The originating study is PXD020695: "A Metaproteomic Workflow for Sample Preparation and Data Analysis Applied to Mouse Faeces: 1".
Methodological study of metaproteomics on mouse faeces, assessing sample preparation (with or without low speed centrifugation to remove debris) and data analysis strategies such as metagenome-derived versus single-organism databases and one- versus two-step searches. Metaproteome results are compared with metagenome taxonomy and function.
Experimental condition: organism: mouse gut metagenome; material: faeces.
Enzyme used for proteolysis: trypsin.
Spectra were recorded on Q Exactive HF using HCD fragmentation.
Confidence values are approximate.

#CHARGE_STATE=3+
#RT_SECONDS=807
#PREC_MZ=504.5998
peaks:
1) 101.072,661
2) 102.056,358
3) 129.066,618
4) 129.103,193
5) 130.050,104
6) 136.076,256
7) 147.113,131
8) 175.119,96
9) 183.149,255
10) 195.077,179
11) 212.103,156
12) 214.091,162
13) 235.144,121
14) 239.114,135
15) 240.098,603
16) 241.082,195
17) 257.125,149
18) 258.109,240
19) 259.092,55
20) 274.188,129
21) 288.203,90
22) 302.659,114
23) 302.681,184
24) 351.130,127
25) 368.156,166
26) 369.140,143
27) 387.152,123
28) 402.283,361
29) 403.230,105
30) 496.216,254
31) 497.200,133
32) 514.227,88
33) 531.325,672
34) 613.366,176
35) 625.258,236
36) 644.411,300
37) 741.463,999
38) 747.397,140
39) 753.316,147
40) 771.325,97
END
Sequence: QQQEEQPLEVRK (secure)
PTMs: none
Formula: C63H106N20O23
Monoisotopic mass: 1510.7740 Da
Error: +2.4 ppm
Share of listed intensity explained: 68%
Neutral mass: 1510.778 Da
Residues whose order the peaks leave open: Q3-E4, E5-Q6, V10-R11
Annotation:
- a1, 101.072
- imm E, 102.056
- y1-18, 129.103
- y1, 147.113
- b2-18, 239.114
- b2-17, 240.098
- internal EE-18, 241.082
- b2, 257.125
- internal QE, 258.109
- internal EE, 259.092
- b3-17, 368.156
- internal QEE-18, 369.140
- internal QEE, 387.152
- y3, 402.283
- b4-18, 496.216
- b4-17, 497.200
- b4, 514.227
- y4, 531.325
- b5-18, 625.258
- y5, 644.411
- y6, 741.463
- b6-18, 753.316
- b6, 771.325